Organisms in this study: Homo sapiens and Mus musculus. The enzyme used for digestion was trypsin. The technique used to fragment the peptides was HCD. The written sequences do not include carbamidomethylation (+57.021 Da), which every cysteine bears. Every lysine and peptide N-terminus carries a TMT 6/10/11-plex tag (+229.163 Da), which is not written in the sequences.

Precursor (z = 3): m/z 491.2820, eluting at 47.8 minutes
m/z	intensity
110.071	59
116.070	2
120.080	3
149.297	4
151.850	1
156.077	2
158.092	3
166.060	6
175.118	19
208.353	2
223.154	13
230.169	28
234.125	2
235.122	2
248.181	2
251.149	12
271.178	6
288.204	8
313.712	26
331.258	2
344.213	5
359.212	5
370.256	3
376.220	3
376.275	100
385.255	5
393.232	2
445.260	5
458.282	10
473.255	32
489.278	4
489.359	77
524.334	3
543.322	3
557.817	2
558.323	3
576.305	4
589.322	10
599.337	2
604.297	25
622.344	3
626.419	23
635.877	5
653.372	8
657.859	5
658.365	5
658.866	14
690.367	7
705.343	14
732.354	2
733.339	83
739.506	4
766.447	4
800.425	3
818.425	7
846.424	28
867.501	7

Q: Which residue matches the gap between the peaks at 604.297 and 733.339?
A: The gap amounts to 129.042; the matching residue is glutamate (E) at residue mass 129.043.

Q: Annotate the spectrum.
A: 376.28 = y1+ +K; 489.36 = y2+ +I; 626.42 = y3+ +H; 313.71 = y3++; 739.51 = y4+ +I; 370.26 = y4++; 344.21 = b1+ +N; 473.26 = b2+ +E; 604.30 = b3+ +M; 733.34 = b4+ +E; 846.42 = b5+ +I; 445.26 = a2+; 576.31 = a3+; 705.34 = a4+; 818.43 = a5+; 223.15 = internal-IH-CO; 251.15 = internal-IH; 110.07 = imm(H); 230.17 = intact tag

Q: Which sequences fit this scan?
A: NEMEIHIK
How sure: 99%
Not ruled out: none in contention

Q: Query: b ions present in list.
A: b1, b2, b3, b4 and b5.

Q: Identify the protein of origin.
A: Transient receptor potential cation channel subfamily M member 7 (Trpm7, Q923J1, Mus musculus), residues 828 to 835.

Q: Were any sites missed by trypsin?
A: No.